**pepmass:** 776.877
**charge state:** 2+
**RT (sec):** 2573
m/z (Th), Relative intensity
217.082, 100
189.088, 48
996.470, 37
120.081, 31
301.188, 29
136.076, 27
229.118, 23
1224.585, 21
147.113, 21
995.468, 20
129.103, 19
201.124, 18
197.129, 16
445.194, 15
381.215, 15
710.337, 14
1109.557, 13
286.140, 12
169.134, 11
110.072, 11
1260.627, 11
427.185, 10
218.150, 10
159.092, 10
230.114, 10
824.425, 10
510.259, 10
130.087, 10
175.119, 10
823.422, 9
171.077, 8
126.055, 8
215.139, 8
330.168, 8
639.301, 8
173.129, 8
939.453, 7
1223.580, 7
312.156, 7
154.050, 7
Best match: SEIDLGDIAEEYAK (0.99)
Elemental formula: C67H105N15O27; Matched intensity: 61%; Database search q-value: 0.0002; Measured neutral mass: 1551.739 Da
Assigned peaks: 217.082 b2+, 189.088 a2+, 136.076 imm Y, 229.118 ID internal, 147.113 y1+, 995.468 y9+, 129.103 y1-H2O+, 201.124 y2-NH3+, 445.194 b4+, 381.215 y3+, 710.337 y6+, 286.140 DLG internal, 427.185 b4-H2O+, 218.150 y2+, 510.259 y4+, 130.087 y1-NH3+, 823.422 y7+, 330.168 b3+, 639.301 y5+, 1223.580 y11+, 312.156 b3-H2O+

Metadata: Protein digestion was performed with trypsin. The experiment used Q Exactive HF as its mass spectrometer.